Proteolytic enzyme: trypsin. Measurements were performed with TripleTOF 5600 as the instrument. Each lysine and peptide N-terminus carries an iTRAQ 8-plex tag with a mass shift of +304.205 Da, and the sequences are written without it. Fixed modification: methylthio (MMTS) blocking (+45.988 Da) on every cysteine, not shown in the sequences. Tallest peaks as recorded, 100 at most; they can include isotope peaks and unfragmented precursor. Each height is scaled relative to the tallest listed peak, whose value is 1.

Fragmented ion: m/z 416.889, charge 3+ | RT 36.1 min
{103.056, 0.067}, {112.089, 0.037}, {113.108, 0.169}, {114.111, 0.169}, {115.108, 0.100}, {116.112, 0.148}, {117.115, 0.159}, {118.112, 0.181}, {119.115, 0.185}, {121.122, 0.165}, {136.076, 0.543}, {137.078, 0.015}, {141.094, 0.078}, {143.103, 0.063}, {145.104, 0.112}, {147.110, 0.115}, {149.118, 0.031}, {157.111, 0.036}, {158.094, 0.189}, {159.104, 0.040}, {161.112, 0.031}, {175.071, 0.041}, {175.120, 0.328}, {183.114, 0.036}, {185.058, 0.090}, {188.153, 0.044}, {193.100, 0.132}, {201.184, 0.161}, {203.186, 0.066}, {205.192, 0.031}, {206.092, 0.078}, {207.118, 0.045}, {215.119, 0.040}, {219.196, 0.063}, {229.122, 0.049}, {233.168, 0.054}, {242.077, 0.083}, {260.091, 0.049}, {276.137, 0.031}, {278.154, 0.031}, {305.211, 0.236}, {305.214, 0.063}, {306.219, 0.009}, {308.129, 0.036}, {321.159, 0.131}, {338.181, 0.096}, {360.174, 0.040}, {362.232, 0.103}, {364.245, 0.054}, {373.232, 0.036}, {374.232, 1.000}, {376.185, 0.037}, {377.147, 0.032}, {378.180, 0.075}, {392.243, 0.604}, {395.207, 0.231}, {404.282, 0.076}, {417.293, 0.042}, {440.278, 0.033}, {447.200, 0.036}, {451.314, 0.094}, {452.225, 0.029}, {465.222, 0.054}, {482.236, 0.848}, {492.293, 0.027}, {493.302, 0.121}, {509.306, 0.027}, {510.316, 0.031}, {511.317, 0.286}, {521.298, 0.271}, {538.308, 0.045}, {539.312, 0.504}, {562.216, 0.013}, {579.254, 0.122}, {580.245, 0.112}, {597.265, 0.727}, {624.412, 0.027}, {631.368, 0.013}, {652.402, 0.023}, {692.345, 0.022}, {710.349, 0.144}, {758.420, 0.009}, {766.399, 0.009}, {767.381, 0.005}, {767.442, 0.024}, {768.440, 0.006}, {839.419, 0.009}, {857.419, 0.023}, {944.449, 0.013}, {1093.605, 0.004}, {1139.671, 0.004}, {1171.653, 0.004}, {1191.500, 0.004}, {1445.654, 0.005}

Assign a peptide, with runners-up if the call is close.
SFLDSGYR
Confidence: 0.99

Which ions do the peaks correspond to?
482.236 (y4), 597.265 (y5), 392.243 (b1), 136.076 (immonium Y), 539.312 (b2), 175.120 (y1), 511.317 (a2), 521.298 (b2-H2O), 395.207 (y3), 158.094 (y1-NH3), 119.115 (tag reporter), 118.112 (tag reporter), 114.111 (tag reporter), 113.108 (tag reporter), 121.122 (tag reporter), 117.115 (tag reporter), 116.112 (tag reporter), 710.349 (y6), 321.159 (y2-NH3), 579.254 (y5-H2O), 580.245 (y5-NH3), 115.108 (tag reporter), 338.181 (y2), 242.077 (int DSG-H2O), 378.180 (y3-NH3), 305.214 (tag ion), 364.245 (a1), 260.091 (int DSG), 376.185 (int FLD), 157.111 (y1-H2O), 624.412 (a3), 652.402 (b3), 857.419 (y7), 692.345 (y6-H2O), 137.078 (immonium Y isotope), 306.219 (tag ion isotope), 839.419 (y7-H2O)

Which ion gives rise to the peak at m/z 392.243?
The ion b1 gives the peak at m/z 392.243; it corresponds to the first residue (S), charge 1+.